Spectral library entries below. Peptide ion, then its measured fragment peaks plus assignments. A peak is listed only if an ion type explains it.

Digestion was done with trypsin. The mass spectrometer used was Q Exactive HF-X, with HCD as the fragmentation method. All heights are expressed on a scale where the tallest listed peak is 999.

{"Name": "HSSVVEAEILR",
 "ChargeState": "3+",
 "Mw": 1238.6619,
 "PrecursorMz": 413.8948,
 "mz_array": [86.097, 102.055, 110.071, 175.119, 199.180, 225.097, 227.174, 288.201, 393.186, 401.285, 411.197, 510.267, 530.327, 601.364, 639.309, 712.398, 730.409],
 "intensity_array": [999, 447, 428, 328, 228, 177, 89, 182, 236, 329, 439, 197, 250, 316, 95, 120, 214],
 "assignment": ["imm(L/I)", "imm(E)", "imm(H)", "y1", "int. IL-CO", "b2", "int. IL", "y2", "b4-H2O", "y3", "b4", "b5", "y4", "y5", "b6", "y6-H2O", "y6"]}
Confidence: secure